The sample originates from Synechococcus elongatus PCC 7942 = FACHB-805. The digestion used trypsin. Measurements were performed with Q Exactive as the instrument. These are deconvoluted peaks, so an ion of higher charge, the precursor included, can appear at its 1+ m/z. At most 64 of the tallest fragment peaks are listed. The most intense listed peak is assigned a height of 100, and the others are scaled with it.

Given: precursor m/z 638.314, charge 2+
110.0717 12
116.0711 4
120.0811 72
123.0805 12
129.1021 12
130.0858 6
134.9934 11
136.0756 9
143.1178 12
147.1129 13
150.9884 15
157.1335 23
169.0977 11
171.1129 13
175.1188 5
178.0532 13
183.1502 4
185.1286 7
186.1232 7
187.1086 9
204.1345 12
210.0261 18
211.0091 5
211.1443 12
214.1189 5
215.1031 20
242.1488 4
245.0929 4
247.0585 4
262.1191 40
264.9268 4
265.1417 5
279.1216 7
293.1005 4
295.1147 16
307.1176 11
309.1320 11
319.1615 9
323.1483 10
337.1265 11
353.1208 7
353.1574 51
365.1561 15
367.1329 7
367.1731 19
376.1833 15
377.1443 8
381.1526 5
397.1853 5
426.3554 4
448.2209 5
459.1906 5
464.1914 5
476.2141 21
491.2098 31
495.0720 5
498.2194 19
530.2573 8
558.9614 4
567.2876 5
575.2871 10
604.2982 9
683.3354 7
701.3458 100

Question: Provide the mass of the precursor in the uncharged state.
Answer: Computed: 1274.613 Da. Method: (m/z − 1.00728) × 2.

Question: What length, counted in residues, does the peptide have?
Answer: 12 residues long.

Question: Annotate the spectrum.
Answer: 147.1129 y1, 204.1345 y2, 319.1615 y3, 376.1833 y4, 491.2098 y5, 604.2982 y6, 701.3458 y7, 215.1031 b2, 476.2141 b4, 575.2871 b5, 129.1021 y1-H2O, 130.0858 y1-NH3, 186.1232 y2-H2O, 683.3354 y7-H2O, 459.1906 b4-NH3, 187.1086 a2, 448.2209 a4, 377.1443 int(DFN), 498.2194 int(PLDGN[Deamidated]), 120.0811 imm(F)

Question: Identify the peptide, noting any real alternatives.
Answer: VDFNVPLDGN[Deamidated]GK, firm, 99%

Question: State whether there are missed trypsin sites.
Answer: Missed sites: 0.

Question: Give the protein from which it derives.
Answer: Phosphoglycerate kinase (pgk, Q31P73), residues 23 to 34; the same sequence is also encoded elsewhere (other genes: 1).

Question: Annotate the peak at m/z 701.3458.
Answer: m/z 701.3458 corresponds to y7, i.e. the last 7 residues (PLDGNGK), charge 1+.

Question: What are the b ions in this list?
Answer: b2, b4 and b5.